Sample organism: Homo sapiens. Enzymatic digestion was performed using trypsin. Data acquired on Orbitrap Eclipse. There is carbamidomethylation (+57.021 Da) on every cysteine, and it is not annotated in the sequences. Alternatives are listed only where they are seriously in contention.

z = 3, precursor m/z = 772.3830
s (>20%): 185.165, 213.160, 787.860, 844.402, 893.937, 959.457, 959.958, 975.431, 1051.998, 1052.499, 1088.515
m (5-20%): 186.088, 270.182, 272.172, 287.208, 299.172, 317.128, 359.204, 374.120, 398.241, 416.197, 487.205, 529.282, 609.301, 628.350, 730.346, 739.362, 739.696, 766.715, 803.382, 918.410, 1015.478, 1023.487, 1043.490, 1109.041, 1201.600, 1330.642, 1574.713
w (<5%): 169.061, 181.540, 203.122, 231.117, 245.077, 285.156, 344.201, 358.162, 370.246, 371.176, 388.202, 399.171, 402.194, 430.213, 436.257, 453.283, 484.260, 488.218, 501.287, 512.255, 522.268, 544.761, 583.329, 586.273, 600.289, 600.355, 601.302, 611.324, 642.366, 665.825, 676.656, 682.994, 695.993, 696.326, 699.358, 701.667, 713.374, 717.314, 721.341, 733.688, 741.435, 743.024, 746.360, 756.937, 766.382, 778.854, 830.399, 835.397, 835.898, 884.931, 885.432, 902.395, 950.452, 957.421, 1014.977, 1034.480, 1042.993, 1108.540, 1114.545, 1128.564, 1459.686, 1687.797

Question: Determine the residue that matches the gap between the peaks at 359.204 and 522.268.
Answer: The gap equals 163.064 and corresponds to tyrosine (Y), which has a residue mass of 163.063.

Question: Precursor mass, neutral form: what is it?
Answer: That works out to 2314.127 Da: (m/z − 1.00728) × 3.

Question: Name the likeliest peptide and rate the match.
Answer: VLGQMVIDEELLGDGHSYSPR - firm, 99%

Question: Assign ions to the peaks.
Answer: 1052.499 = y19^2 iso1 | 1051.998 = y19^2 | 185.165 = a2 | 844.402 = y15^2 | 959.958 = y17^2 iso1 | 975.431 = y9 | 893.937 = y16^2 | 959.457 = y17^2 | 213.160 = b2 | 787.860 = y14^2 | 1088.515 = y10 | 803.382 = y7 | 529.282 = b5 | 398.241 = b4 | 186.088 = GQ internal | 317.128 = GQM internal | 609.301 = y5 | 1201.600 = y11 | 739.696 = y20^3 iso1 | 299.172 = LGQ internal | 416.197 = GQMV internal | 1043.490 = y19-NH3^2 | 359.204 = y3 | 628.350 = b6 | 918.410 = y8 | 1109.041 = y20^2 iso1 | 1574.713 = y14 | 730.346 = y13^2 | 766.715 = precursor-NH3^3 | 487.205 = IDEE internal | 272.172 = y2 | 1015.478 = y18-NH3^2 iso1 | 739.362 = y20^3 | 270.182 = b3 | 374.120 = DEE internal | 1023.487 = y18^2 | 1330.642 = y12 | 1108.540 = y20^2 | 522.268 = y4 | 1687.797 = y15 | 501.287 = a5 | 544.761 = y10^2 | 488.218 = y9^2 | 512.255 = b5-NH3 | 746.360 = y6 | 430.213 = LGQM internal | 601.302 = y11^2 | 1459.686 = y13 | 231.117 = MV internal | 835.898 = y15-H2O^2 iso1 | 665.825 = y12^2 | 766.382 = precursor-H2O^3 | 835.397 = y15-H2O^2 | 203.122 = MV-CO internal | 701.667 = y19^3 | 1042.993 = y19-H2O^2 | 885.432 = y16-NH3^2 | 370.246 = a4 | 1014.977 = y18-NH3^2 | 950.452 = y17-H2O^2 | 741.435 = b7 | 884.931 = y16-H2O^2 | 778.854 = y14-H2O^2 | 611.324 = b6-NH3 | 721.341 = y13-H2O^2 | 1114.545 = b10 | 245.077 = DE internal | 402.194 = y7^2 | 600.355 = a6 | 344.201 = MVI internal | 358.162 = IDE internal | 957.421 = y9-H2O